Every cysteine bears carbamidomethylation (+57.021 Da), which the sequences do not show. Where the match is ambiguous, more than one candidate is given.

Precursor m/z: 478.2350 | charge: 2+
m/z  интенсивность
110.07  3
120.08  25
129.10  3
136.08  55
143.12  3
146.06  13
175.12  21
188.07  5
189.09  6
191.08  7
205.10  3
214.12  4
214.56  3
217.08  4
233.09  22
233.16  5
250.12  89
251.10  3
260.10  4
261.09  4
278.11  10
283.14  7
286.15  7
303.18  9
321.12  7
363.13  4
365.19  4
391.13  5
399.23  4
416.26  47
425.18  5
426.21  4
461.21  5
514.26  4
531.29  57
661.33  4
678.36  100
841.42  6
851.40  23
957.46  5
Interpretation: NYFDLQR (99%)
Modifications: none
Formula: C43H62N12O13
Monoisotopic mass: 954.4559 Da
Precursor error: -0.5 ppm
Share of listed intensity explained: 75%
Cleavages seen: 6 of 6
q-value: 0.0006
Protein match: Type 4 coupling protein DotL (dotL, Q5ZYC6)
Position in protein: 273-279
Taxon: Legionella pneumophila
Precursor neutral mass: 954.455 Da
Ion assignments:
y1 175.12
y2 303.18
y3 416.26
y4 531.29
y5 678.36
y6 841.42
b2 278.11
b3 425.18
y2-NH3 286.15
y3-NH3 399.23
y4-NH3 514.26
y5-NH3 661.33
b2-H2O 260.10
b2-NH3 261.09
a2 250.12
immonium F 120.08
immonium Y 136.08

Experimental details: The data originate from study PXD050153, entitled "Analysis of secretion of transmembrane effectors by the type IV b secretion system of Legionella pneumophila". Organism: Legionella pneumophila. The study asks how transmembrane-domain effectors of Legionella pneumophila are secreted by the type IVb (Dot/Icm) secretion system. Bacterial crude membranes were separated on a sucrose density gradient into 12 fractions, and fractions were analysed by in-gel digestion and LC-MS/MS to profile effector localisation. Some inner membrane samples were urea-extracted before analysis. For digestion, trypsin was used. Instrument used: Q Exactive. Fragmentation used: HCD.